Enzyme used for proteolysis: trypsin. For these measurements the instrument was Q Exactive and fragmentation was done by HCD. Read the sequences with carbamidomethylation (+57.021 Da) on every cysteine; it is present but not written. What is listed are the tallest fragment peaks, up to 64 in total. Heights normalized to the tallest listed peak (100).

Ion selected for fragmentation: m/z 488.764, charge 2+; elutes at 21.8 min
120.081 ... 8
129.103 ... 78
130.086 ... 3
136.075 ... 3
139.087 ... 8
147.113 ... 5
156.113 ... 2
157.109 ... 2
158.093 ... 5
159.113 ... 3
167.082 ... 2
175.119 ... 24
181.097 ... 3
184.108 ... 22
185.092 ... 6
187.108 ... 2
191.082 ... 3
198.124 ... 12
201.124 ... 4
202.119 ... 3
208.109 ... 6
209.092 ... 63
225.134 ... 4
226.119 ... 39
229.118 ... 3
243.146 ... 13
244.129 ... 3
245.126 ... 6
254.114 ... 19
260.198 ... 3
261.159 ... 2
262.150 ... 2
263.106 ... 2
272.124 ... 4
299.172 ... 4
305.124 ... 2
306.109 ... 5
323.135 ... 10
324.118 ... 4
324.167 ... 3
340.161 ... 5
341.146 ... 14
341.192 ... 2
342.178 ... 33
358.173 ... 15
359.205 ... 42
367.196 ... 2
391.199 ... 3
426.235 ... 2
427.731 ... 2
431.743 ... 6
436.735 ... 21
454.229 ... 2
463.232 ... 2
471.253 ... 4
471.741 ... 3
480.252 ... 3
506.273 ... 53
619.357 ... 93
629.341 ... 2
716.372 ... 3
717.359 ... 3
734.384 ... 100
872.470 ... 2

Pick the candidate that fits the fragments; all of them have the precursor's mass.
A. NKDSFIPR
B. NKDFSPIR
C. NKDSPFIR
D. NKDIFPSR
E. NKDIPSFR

D, NKDIFPSR. Match counts for b and y ions: 6 for A, 6 for B, 6 for C, 10 for D and 8 for E.

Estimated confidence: confident
Assigned peaks: 120.081 = imm(F); 157.109 = y1-H2O; 158.093 = y1-NH3; 167.082 = internal PS-H2O; 175.119 = y1; 185.092 = internal PS; 201.124 = internal DI-CO; 225.134 = b2-H2O; 226.119 = b2-NH3; 229.118 = internal DI; 243.146 = b2; 244.129 = internal KD; 245.126 = y2-NH3; 261.159 = internal IF; 262.150 = y2; 340.161 = b3-H2O; 341.146 = b3-NH3; 341.192 = y3-H2O; 342.178 = y3-NH3; 358.173 = b3; 359.205 = y3; 431.743 = y7^2; 454.229 = b4-NH3; 471.253 = b4; 480.252 = p-NH3^2; 506.273 = y4; 619.357 = y5; 716.372 = y6-H2O; 717.359 = y6-NH3; 734.384 = y6